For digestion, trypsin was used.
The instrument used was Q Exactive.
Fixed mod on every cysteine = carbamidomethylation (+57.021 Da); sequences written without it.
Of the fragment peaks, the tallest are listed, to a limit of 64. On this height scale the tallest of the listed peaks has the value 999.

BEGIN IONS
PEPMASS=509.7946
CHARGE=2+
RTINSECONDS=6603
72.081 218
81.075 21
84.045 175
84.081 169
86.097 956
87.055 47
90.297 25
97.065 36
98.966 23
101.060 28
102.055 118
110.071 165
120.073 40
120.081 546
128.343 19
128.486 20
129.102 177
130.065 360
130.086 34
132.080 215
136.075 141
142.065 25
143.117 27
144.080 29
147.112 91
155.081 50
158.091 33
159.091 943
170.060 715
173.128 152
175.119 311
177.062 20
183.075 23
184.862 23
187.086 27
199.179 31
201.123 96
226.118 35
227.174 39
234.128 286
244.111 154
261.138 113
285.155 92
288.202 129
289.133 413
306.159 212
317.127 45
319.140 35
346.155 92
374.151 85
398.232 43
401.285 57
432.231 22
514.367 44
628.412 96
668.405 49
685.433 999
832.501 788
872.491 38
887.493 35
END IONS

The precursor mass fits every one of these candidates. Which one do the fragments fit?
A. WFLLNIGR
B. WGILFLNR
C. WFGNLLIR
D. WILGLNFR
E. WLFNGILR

C, peptide WFGNLLIR.

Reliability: firm
Interpreted peaks: 86.097 [Imm-L/I]; 87.055 [Imm-N]; 120.081 [Imm-F]; 158.091 [y1-NH3]; 159.091 [Imm-W]; 175.119 [y1]; 199.179 [int. LL-CO]; 227.174 [int. LL]; 285.155 [int. GNL]; 288.202 [y2]; 306.159 [a2]; 319.140 [int. FGN]; 401.285 [y3]; 514.367 [y4]; 628.412 [y5]; 668.405 [y6-NH3]; 685.433 [y6]; 832.501 [y7]